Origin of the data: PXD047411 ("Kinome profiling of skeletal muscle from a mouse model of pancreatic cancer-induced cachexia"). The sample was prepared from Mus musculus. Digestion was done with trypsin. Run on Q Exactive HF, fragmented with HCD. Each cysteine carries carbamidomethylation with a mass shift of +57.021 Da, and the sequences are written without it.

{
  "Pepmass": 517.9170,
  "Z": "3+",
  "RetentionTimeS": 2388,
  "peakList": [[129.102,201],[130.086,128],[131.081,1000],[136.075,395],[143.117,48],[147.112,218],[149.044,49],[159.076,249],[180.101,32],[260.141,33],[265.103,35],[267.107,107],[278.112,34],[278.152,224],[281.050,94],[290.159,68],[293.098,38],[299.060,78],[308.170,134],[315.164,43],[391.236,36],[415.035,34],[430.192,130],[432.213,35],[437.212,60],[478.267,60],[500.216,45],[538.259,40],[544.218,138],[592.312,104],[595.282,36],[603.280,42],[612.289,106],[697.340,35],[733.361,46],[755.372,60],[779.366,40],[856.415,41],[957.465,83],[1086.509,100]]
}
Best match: SAGIHETTYNSIMK (99%)
Elemental formula: C66H106N18O23S
Calculated mass: 1550.7399 Da
Precursor mass error: -6.9 ppm
Share of listed intensity explained: 80%
Bonds covered: 11 of 13
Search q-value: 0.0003
Cleavage: one end was not made by the enzyme
Stretches of unproven order: S1-A2, G3-I4
Peak identities:
| m/z | ion |
|---|---|
| 129.102 | y1-H2O |
| 130.086 | y1-NH3 |
| 131.081 | a2 |
| 136.075 | imm Y |
| 147.112 | y1 |
| 159.076 | b2 |
| 260.141 | y2-H2O |
| 267.107 | int. HE |
| 278.112 | int. YN |
| 278.152 | y2 |
| 308.170 | int. GIH |
| 315.164 | int. NSI |
| 391.236 | y3 |
| 437.212 | int. GIHE |
| 478.267 | y4 |
| 592.312 | y5 |
| 595.282 | b6 |
| 603.280 | y10-H2O(2+) |
| 612.289 | y10(2+) |
| 697.340 | y12(2+) |
| 755.372 | y6 |
| 779.366 | b8-H2O |
| 856.415 | y7 |
| 957.465 | y8 |
| 1086.509 | y9 |